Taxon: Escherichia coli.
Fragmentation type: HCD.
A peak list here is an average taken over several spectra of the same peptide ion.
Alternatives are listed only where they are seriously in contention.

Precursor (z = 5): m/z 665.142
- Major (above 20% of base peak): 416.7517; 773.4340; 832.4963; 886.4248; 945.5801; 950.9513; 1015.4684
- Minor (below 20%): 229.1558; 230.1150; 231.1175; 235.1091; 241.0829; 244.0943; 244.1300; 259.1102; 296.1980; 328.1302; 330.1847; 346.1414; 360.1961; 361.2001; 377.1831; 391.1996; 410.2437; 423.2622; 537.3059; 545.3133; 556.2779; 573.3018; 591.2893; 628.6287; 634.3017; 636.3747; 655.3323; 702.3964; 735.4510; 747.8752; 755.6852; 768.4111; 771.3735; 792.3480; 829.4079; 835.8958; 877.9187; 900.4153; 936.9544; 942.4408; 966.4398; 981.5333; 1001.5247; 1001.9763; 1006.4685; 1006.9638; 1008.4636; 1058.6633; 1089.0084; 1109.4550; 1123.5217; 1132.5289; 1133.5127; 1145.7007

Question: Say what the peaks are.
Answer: y3 423.2622 | y4 537.3059 | y5 636.3747 | y7 832.4963 | y7^2 416.7517 | y8 945.5801 | y9 1058.6633 | y10 1145.7007 | b2 231.1175 | b3 330.1847 | b6 655.3323 | b7 768.4111 | b9 981.5333 | b14^2 747.8752 | b15^2 829.4079 | b16^2 886.4248 | b16^3 591.2893 | b17^2 950.9513 | b17^3 634.3017 | b18^2 1015.4684 | b19^2 1089.0084 | b20^2 1132.5289 | b16-17^2 877.9187 | b17-17^2 942.4408 | b18-18^2 1006.4685 | b18-17^2 1006.9638 | b20-18^2 1123.5217 | int. FS 235.1091 | int. NE 244.0943 | int. PVV 296.1980 | int. VNY 377.1831 | int. NYL 391.1996 | int. PVVN 410.2437 | int. PVVNY 573.3018

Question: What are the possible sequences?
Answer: VMVTSHLGRPTEGEYNEEFSLLPVVNYLK (99%)

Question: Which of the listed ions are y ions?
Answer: y3, y4, y5, y7, y8, y9 and y10.